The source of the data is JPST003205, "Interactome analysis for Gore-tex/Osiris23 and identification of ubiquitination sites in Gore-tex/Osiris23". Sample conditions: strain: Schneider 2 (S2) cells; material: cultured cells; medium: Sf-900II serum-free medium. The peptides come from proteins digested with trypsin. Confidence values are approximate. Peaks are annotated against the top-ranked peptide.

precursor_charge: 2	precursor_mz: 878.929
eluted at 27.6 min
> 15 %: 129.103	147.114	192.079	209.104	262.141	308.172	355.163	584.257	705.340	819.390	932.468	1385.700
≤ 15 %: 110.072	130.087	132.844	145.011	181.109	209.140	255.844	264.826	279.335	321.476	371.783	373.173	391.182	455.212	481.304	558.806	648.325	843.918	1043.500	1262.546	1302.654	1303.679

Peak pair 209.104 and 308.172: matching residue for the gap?
That is a gap of 99.068, so it matches valine (V) (residue mass 99.068).

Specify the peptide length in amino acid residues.
16 residues.

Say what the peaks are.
{"imm(H)": 110.072, "y1-H2O": 129.103, "y1-NH3": 130.087, "y1": 147.114, "a2": 181.109, "b2": 209.104, "y2": 262.141, "b3": 308.172, "y3-H2O": 373.173, "y3": 391.182, "b4": 455.212, "b5": 584.257, "y6": 648.325, "y7": 705.340, "y8": 819.390, "y9": 932.468, "y10-NH3": 1043.500, "y12": 1302.654, "y13-CH4SO": 1385.700}

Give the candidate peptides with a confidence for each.
AHVM[+15.9949]EIQLNGGSIEDK
Confidence in the match: very high, 99%

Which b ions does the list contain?
b2, b3, b4 and b5.